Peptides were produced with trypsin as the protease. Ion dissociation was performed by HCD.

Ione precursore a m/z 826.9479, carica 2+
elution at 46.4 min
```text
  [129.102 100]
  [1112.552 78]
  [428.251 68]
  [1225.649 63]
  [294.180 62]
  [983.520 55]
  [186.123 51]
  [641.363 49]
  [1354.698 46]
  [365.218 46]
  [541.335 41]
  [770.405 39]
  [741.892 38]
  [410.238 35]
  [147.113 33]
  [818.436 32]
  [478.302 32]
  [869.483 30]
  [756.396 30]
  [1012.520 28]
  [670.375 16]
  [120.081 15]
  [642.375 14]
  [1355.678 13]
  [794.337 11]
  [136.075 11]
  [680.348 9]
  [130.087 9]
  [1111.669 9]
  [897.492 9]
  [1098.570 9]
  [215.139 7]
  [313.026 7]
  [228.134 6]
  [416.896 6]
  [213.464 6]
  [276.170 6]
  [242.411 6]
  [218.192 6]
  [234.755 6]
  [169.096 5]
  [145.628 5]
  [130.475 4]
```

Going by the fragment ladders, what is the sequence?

Precursor: m/z 826.9479; charge: 2+; neutral mass: 1651.881 Da.

Here is the y series, read from the C-terminus and starting from water plus a proton (19.018):
y1 147.113: +128.095 = K
y2 294.180: +147.067 = F
y3 365.218: +71.038 = A
y4 478.302: +113.084 = L/I
y5 641.363: +163.061 = Y
y6 756.396: +115.033 = D
y7 869.483: +113.087 = L/I
y8 983.520: +114.037 = N
y9 1112.552: +129.032 = E
y10 1225.649: +113.097 = L/I
y11 1354.698: +129.049 = E
Beyond the last y ion, up to the whole peptide (MH+): 298.19 = residues not identified by this step

b series from the N-terminal end, starting value H+ (1.007):
b? 428.251: +427.244 = residues not identified by this step
b? 541.335: +113.084 = L/I
b? 670.375: +129.040 = E
b? 897.492: +227.117 = a mass that would fit L/I + N, or Q + V
b? 1012.520: +115.028 = D

Combined: <gap 298.19>ELENLDYLAFK. These steps give only the mass of each gap. Each L may be isoleucine.

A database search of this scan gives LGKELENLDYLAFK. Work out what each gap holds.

LGK accounts for the 298.19 gap (calc. 298.200).
Total: 1651.882 Da calculated, 1651.881 Da from the precursor.

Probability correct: 99%
Peak annotations: y1-H2O at 129.102 | y9 at 1112.552 | b4 at 428.251 | y10 at 1225.649 | y2 at 294.180 | y8 at 983.520 | internal GK at 186.123 | y5 at 641.363 | y11 at 1354.698 | y3 at 365.218 | b5 at 541.335 | y13++ at 770.405 | y12++ at 741.892 | b4-H2O at 410.238 | y1 at 147.113 | parent-NH3++ at 818.436 | y4 at 478.302 | y7 at 869.483 | y6 at 756.396 | b9 at 1012.520 | b6 at 670.375 | imm. F at 120.081 | imm. Y at 136.075 | b12++ at 680.348 | y1-NH3 at 130.087 | b8 at 897.492 | internal NL at 228.134 | y2-H2O at 276.170